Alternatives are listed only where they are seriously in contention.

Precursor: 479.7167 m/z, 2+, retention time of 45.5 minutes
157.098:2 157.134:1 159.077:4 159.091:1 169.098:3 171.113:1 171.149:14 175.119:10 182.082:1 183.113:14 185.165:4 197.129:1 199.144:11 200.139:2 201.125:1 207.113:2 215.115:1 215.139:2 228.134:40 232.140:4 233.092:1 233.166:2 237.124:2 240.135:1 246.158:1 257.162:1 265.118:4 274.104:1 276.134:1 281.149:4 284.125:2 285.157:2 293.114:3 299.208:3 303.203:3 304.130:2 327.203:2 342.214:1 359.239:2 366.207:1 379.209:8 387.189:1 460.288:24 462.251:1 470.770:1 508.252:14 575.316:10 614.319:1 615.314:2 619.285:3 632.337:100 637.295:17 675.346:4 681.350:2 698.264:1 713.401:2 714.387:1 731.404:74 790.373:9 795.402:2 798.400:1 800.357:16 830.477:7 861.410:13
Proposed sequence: GTYEEFGR
Match confidence: 0.99
Competing matches: none found
Calculated mass: 957.4192 Da
Bonds covered: 6 of 7
Protein: Dehydrogenase (udh, O67126)
Location: 79-86
Organism: Aquifex aeolicus
Measured neutral mass: 957.419 Da
Order taken from the database: G1-T2
Ions assigned:
* 175.119 = y1
* 232.140 = y2
* 379.209 = y3
* 508.252 = y4
* 637.295 = y5
* 800.357 = y6
* 159.077 = b2
* 215.115 = y2-NH3
* 619.285 = y5-H2O
* 304.130 = b3-H2O
Likely also present: GAVVGDTLAR, 2+, precursor 479.77. Ions: b3 228.134, y2 246.158, b4 327.203, y3 359.239, y4 460.288, y5 575.316, y6 632.337, y7 731.404, y8 830.477

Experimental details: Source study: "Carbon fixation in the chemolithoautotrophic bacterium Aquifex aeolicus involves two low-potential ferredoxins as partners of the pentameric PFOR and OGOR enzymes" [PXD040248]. Organism of origin: Aquifex aeolicus. The sample: strain: VF5; material: cells; medium: SME mineral medium with thiosulfate under H2/CO2; time: late exponential phase; extract: total protein extract (5% SDS), S-Trap digestion. Proteins were cut into peptides with trypsin. These are HCD spectra acquired on Q Exactive.